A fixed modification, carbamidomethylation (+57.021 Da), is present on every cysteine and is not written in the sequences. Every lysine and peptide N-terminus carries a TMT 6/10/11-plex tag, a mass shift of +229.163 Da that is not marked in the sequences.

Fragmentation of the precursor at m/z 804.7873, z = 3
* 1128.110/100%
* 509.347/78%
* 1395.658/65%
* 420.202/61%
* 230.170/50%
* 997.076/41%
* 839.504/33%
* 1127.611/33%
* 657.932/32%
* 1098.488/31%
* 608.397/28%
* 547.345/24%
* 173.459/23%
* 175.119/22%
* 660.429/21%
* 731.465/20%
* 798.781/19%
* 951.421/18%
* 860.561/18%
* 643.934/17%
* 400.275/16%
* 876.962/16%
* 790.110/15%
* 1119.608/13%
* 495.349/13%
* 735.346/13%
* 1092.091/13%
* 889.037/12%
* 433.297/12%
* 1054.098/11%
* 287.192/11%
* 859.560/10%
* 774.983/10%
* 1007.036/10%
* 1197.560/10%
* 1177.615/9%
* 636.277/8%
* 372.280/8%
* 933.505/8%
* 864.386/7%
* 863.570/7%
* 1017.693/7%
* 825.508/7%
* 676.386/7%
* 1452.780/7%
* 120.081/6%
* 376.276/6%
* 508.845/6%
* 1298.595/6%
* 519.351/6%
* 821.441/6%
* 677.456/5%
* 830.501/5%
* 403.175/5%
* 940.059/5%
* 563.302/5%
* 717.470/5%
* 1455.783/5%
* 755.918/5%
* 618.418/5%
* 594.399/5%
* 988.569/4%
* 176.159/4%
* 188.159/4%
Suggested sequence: GLFIKPTVFSEVTDNMR
Certainty: 99%
Competing matches: n/a
Mods: only the fixed ones | Formula: C104[13C]8H180N24[15N]2O30S | Matched intensity: 68% | Bond coverage: 15 of 16 | Protein match: Retinaldehyde dehydrogenase 3 (ALDH1A3, P47895) | Species: Homo sapiens | Order taken from the database: T13-D14
Peak annotations: {"120.081": "immonium F", "175.119": "y1", "230.170": "cleaved tag", "287.192": "b1", "372.280": "a2", "400.275": "b2", "403.175": "y3-17", "420.202": "y3", "509.347": "b5^2+", "519.351": "a3", "547.345": "b3", "608.397": "b7^2+", "618.418": "internal-FIK", "636.277": "y5", "657.932": "b8^2+", "660.429": "b4", "731.465": "b9^2+", "735.346": "y6", "774.983": "b10^2+", "798.781": "parent-18^3+", "830.501": "b11-18^2+", "839.504": "b11^2+", "864.386": "y7", "876.962": "y13^2+", "889.037": "b12^2+", "933.505": "y14^2+", "951.421": "y8", "988.569": "b14-17^2+", "997.076": "b14^2+", "1007.036": "y15^2+", "1017.693": "b5", "1054.098": "b15^2+", "1098.488": "y9", "1119.608": "b16^2+", "1197.560": "y10", "1298.595": "y11", "1395.658": "y12"}

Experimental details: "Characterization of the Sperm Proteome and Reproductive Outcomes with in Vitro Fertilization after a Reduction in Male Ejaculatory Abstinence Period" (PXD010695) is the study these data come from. The sample was prepared from Homo sapiens. Experimental condition: material: sperm from semen; clinical group: normal. Protein digestion was performed with trypsin. The spectra come from Orbitrap Fusion, and fragmentation was by HCD.